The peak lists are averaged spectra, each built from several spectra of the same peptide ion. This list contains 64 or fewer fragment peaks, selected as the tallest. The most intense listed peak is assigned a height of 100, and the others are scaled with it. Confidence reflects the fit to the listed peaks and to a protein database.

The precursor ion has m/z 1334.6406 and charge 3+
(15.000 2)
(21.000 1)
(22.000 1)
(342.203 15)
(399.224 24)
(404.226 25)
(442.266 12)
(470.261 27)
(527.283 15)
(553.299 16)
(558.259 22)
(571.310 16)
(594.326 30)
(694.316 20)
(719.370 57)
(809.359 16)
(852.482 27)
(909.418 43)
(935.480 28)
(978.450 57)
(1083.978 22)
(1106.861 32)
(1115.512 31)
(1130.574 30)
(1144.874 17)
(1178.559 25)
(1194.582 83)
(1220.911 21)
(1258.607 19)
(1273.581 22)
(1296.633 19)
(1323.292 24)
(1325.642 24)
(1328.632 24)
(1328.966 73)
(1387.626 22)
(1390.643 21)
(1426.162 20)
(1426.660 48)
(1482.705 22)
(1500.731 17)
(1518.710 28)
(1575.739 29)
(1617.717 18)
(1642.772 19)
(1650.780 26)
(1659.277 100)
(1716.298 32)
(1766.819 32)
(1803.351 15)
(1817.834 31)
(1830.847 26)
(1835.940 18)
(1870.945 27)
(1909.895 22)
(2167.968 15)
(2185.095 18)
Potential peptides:
* DLLGATNPANALAGTLRADYADSLTENGTHGSDSVESAAR 90%
Modifications: none; Chemical formula: C165H265N51O65; Calculated mass: 4000.8999 Da; Explained intensity: 60%; Bonds covered: 18 of 39; Protein match: Nucleoside diphosphate kinase (ndk, P0A763); Location: 88-127; Order taken from the database: D1-L2, P8-A11, G14-D19, Y20-D22, S23-L24, T25-E26, G28-T29, G31-D33, S34-E36, S37-R40
Annotated peaks: 342.203 is b3+, 399.224 is b4+, 404.226 is y4+, 442.266 is a5+, 470.261 is b5+, 553.299 is b6-H2O+, 558.259 is y11++, 571.310 is b6+, 694.316 is y14++, 719.370 is y7+, 809.359 is y16++, 909.418 is y18++, 978.450 is y10+, 1083.978 is y21++, 1115.512 is y11+, 1220.911 is y37+++, 1258.607 is y38+++, 1273.581 is y13+, 1328.632 is parent-H2O+++, 1328.966 is parent-NH3+++, 1387.626 is y14+, 1390.643 is y27++, 1426.162 is y28++, 1426.660 is y28++ M+1, 1482.705 is y29++, 1617.717 is y16+, 1650.780 is y33-NH3++, 1659.277 is y33++, 1716.298 is y34++, 1817.834 is y18+, 2185.095 is b22+

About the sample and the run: Sample: Escherichia coli. Precursor fragmentation: HCD.